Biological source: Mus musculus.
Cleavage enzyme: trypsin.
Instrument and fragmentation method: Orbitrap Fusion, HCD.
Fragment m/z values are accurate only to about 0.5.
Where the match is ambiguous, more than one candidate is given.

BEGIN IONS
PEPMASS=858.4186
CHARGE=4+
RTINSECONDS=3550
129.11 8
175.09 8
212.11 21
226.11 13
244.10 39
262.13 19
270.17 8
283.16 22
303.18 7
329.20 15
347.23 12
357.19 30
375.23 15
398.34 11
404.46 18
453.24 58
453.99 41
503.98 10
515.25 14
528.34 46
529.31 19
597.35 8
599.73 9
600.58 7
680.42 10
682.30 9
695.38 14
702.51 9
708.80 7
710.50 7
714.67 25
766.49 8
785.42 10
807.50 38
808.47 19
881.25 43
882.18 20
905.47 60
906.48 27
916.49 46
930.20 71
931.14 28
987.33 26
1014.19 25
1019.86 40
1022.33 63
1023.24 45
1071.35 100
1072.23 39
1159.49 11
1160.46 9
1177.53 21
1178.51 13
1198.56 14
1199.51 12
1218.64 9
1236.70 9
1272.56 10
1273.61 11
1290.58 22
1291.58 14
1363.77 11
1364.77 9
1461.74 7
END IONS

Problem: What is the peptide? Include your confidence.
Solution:
* SSSLPSASGDSSNLPNAPATKPSIASTPLS(ph)PQAGR | very high

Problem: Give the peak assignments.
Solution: 303.18 [y3+ +AGR]; 528.34 [y5+ +PQ]; 695.38 [y6+ +S(ph)]; 905.47 [y8+ +PL]; 453.24 [y8++]; 503.98 [y9++ +T]; 1461.74 [y14+]; 930.20 [y18++]; 1071.35 [y21++ +PNA]; 714.67 [y21+++]; 987.33 [y30+++]; 1019.86 [y31+++ +P]; 262.13 [b3+ +SSS]; 375.23 [b4+ +L]; 1177.53 [b13+]; 1290.58 [b14+ +L]; 597.35 [y6-H3PO4+]; 710.50 [y7-H3PO4+]; 807.50 [y8-H3PO4+]; 1363.77 [y14-H3PO4+]; 916.49 [y19-H3PO4++]; 244.10 [b3-H2O+]; 357.19 [b4-H2O+]; 1159.49 [b13-H2O+]; 1272.56 [b14-H2O+]; 1273.61 [b14-NH3+]; 347.23 [a4+]; 175.09 [y1+ or b2+]; 682.30 [y20+++ or y14-H3PO4++]; 881.25 [y18-H3PO4++ or y17++]; 1022.33 [y21-H3PO4++ or y20++]; 529.31 [y5+ M+1]; 906.48 [y8+ M+1]; 1160.46 [b13-H2O+ M+1]; 1178.51 [b13+ M+1]; 1291.58 [b14+ M+1]

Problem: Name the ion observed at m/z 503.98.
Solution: At m/z 503.98 the ion is y9++, which denotes the last 9 residues (TPLSPQAGR), charge 2+.

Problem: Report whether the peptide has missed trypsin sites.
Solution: No, none.

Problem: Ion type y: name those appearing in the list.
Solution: y3, y5, y6, y8, y9, y14, y18, y21, y30 and y31.

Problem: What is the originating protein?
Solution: Sickle tail protein (Skt, A2AQ25), residues 1814 to 1848 (other genes whose proteins hold it: 1).